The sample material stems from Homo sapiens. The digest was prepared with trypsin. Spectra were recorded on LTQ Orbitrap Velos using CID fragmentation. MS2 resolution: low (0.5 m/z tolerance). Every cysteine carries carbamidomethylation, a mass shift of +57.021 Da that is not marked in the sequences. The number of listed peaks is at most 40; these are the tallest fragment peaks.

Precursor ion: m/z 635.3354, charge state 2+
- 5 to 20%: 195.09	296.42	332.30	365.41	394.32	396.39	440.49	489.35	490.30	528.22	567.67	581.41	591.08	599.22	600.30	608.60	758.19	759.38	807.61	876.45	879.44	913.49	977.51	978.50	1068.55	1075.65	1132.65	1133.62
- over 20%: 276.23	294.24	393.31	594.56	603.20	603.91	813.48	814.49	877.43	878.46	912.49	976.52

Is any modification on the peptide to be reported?
Yes. Modification entry: oxidation on M10 and a heavy SILAC label on R11.

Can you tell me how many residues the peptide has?
Length: 11 residues.

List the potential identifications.
HGVVPLATYM(+15.99)R(+10.01)
Estimated confidence: 99%
Other possibilities: none found

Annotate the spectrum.
y2 332.30
y7 877.43
y8 976.52
y9 1075.65
y10 1132.65
b2 195.09
b3 294.24
b4 393.31
b3-18 276.23
b4+i 394.32
y7+i 878.46
y8+i 977.51
y10+i 1133.62

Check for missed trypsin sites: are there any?
Count: 0.

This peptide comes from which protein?
Large ribosomal subunit protein eL21 (RPL21, P46778), residues 22 to 32.

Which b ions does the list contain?
b2, b3 and b4.